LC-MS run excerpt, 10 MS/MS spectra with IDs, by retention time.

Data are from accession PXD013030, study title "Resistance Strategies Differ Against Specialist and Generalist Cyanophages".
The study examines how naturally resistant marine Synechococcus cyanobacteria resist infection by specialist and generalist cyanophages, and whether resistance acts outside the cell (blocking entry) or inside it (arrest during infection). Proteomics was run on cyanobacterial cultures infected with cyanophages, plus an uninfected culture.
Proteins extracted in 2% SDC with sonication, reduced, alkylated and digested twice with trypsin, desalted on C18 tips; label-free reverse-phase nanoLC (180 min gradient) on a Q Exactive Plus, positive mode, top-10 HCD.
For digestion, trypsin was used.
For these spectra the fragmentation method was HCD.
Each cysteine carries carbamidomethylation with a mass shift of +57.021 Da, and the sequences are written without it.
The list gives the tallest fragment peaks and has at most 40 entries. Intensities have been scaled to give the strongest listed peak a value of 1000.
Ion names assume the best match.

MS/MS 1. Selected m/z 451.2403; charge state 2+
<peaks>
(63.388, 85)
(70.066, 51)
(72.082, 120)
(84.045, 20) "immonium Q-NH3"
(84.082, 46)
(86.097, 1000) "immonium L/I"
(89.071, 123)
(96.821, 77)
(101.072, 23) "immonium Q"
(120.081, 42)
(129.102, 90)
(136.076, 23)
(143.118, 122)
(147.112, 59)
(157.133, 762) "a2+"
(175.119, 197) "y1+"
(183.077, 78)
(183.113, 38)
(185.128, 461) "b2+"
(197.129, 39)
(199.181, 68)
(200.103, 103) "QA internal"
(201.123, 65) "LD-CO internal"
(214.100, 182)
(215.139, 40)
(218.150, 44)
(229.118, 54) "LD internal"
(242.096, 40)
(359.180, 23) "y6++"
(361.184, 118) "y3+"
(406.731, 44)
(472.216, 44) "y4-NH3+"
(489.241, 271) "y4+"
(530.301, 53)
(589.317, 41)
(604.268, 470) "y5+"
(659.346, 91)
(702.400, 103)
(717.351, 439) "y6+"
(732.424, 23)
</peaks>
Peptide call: ALLDQADR, 98%
Modifications: none
Formula: C37H64N12O14

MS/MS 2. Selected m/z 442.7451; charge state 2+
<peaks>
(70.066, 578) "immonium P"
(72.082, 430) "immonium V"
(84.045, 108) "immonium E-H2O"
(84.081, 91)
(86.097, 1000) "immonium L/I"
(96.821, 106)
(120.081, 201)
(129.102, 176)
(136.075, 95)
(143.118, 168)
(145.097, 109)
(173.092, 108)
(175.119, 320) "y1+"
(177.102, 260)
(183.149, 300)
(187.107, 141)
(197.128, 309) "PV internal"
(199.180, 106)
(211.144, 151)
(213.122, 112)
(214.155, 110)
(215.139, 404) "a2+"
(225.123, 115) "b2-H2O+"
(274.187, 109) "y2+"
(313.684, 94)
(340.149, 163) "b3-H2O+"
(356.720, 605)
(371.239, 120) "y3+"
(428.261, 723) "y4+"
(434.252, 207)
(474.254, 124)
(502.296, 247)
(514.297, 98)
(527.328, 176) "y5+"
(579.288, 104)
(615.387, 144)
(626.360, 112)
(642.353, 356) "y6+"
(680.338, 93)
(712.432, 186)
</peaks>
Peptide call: EIDVGPVR, 99%
Modifications: none
Formula: C38H65N11O13

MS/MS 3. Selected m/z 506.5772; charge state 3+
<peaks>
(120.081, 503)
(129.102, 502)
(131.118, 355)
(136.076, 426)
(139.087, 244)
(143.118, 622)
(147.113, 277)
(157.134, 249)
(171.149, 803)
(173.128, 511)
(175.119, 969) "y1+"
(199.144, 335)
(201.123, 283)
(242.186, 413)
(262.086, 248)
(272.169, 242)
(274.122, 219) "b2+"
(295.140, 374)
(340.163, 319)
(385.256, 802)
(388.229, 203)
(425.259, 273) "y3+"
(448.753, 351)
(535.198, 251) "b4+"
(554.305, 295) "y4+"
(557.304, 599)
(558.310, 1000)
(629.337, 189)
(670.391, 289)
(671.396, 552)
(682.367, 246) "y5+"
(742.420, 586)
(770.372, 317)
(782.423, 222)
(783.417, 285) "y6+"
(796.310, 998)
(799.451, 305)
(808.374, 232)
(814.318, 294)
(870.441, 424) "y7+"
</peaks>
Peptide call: LCNM(+15.99)ISTQELHR, 99%
Modifications: oxidation on M4
Formula: C61H104N20O21S2

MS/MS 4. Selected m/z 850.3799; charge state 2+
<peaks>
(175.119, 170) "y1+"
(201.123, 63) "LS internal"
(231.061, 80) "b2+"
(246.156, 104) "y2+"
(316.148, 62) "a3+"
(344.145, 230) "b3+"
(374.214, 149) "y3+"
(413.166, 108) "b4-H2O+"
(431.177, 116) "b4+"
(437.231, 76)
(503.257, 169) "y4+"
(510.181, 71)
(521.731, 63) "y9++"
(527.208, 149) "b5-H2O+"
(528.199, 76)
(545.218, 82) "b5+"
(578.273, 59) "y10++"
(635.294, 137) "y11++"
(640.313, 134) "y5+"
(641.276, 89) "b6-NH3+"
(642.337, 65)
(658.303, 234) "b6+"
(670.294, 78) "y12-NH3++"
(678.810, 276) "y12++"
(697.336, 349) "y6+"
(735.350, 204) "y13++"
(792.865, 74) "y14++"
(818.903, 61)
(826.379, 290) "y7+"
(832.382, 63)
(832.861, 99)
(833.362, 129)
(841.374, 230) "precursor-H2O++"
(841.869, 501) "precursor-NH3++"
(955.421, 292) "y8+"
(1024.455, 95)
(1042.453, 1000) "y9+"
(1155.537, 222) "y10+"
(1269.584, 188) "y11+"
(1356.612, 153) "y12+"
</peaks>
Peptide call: DDLSNLSEEGHEQAR, 99%
Modifications: none
Formula: C67H106N22O30

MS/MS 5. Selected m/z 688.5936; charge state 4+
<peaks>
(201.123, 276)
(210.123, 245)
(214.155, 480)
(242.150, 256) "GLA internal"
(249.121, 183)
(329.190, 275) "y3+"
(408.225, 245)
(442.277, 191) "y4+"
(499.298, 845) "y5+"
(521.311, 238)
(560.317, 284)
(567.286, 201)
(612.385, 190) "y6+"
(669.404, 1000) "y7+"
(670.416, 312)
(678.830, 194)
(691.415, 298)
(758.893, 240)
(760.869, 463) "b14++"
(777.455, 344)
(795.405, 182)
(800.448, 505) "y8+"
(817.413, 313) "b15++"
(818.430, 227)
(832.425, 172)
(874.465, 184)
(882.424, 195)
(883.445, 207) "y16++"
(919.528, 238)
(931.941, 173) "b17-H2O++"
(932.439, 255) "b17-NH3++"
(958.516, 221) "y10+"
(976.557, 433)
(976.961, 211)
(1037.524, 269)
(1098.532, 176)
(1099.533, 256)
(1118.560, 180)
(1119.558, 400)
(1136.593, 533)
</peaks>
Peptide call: KGLAASSQNEYKENLCSAMGIGIGPR, 90%
Modifications: only the fixed ones
Formula: C115H191N35O39S2

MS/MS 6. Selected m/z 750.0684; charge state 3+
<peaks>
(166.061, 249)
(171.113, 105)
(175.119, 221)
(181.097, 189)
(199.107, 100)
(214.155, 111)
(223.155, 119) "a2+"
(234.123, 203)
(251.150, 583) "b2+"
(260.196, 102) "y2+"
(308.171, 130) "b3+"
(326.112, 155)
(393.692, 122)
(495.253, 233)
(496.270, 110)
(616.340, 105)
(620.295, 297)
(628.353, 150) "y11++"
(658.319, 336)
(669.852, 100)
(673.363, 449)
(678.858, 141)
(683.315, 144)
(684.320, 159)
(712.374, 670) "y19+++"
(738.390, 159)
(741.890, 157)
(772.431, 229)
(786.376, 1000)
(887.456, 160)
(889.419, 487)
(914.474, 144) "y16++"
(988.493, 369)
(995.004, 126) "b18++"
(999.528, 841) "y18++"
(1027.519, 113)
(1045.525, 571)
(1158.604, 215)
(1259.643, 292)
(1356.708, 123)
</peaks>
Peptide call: IHGLEQSLDQGPLDRDTLIK, 90%
Modifications: none
Formula: C97H162N28O33

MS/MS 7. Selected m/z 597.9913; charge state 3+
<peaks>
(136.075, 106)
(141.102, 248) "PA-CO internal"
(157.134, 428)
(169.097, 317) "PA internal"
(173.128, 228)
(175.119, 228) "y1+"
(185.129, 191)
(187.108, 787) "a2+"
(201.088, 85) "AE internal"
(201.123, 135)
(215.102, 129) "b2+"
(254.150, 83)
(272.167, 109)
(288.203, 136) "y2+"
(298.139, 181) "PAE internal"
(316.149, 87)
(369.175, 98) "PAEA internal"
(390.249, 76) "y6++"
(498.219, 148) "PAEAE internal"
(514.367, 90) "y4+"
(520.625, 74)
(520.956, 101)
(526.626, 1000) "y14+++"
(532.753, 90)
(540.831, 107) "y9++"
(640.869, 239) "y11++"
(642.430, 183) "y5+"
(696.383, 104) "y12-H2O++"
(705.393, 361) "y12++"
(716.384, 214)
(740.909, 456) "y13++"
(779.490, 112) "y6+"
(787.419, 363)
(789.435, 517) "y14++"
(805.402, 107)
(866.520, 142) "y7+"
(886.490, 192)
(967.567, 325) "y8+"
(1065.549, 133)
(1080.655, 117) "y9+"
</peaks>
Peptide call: DVPAEAEITSHQLLLR, 99%
Modifications: none
Formula: C78H130N22O26

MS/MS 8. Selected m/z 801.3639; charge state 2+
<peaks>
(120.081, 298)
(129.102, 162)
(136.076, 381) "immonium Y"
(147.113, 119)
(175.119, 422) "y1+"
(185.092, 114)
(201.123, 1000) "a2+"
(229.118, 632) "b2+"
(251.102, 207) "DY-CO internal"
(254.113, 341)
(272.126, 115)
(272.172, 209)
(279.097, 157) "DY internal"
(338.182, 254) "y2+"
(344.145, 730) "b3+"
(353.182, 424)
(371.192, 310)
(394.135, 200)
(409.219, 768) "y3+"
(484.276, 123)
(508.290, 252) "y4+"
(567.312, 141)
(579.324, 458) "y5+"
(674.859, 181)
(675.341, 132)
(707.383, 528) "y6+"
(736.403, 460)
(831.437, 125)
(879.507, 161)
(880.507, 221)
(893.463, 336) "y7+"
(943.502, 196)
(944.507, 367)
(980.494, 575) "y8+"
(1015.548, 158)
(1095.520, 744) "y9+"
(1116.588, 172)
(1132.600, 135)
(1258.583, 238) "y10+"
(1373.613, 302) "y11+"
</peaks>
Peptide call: DLDYDSWQAVAYR, 99%
Modifications: none
Formula: C72H100N18O24

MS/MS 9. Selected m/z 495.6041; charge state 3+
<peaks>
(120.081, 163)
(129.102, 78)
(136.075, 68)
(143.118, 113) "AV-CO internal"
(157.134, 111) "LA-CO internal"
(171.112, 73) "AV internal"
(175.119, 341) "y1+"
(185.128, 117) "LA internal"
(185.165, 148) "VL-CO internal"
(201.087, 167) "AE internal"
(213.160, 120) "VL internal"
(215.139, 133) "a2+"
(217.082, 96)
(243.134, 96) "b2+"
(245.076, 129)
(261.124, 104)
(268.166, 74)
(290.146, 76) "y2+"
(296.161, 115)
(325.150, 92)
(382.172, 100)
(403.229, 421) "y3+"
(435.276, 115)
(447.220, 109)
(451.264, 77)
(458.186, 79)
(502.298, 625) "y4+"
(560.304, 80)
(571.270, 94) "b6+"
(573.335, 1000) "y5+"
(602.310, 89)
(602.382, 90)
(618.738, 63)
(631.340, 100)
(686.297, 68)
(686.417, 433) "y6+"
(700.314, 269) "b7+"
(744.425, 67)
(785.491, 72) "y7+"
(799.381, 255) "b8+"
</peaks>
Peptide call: LEGAEAEVLAVIDR, 99%
Modifications: none
Formula: C64H109N17O23

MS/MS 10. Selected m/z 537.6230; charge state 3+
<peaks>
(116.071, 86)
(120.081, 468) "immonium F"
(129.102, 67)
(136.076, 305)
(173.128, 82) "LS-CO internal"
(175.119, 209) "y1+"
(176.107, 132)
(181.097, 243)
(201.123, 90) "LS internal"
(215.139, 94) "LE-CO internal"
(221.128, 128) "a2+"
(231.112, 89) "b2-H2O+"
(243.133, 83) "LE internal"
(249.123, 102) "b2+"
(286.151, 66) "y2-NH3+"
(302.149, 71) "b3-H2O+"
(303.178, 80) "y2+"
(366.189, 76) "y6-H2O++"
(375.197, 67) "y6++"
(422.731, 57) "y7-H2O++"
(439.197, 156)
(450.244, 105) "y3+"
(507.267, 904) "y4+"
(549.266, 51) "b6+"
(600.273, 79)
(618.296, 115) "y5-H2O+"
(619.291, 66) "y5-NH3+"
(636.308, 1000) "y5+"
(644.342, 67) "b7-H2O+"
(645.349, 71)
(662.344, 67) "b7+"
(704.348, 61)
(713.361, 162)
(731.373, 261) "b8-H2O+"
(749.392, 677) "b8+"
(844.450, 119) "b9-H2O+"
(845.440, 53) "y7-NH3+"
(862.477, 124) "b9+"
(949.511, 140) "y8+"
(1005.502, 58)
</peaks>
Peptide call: FTAATGLSLLEGFQR, 99%
Modifications: none
Formula: C73H115N19O22